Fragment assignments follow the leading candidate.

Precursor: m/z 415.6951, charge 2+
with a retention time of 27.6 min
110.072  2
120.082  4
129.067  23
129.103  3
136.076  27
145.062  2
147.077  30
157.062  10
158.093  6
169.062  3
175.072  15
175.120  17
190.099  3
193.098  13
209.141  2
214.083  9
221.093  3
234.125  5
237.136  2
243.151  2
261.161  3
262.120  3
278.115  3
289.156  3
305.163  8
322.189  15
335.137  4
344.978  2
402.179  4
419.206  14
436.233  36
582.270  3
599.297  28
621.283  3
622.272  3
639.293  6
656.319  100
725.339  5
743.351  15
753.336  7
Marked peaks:
- y1 +R, 175.120
- y2 +F, 322.189
- y3 +N, 436.233
- y4 +Y, 599.297
- y5 +G, 656.319
- y6 +S, 743.351
- b2 +SS, 175.072
- y1-NH3, 158.093
- y2-NH3, 305.163
- y3-NH3, 419.206
- y4-NH3, 582.270
- y5-NH3, 639.293
- y6-H2O, 725.339
- b2-H2O, 157.062
- b3-H2O, 214.083
- a2, 147.077
- int SG, 145.062
- int GY-CO, 193.098
- int GY, 221.093
- int NF-CO, 234.125
- int NF, 262.120
- int YN, 278.115
- int GYN, 335.137
- Imm-F, 120.082
- Imm-Y, 136.076
Candidates, best first:
* SSGYNFR [99%]
Theoretical neutral mass: 829.3719 Da
Precursor mass error: +4.5 ppm
Matched intensity: 85%
Observed mass: 829.376 Da

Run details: The sample was obtained from Homo sapiens. Precursors were fragmented using HCD.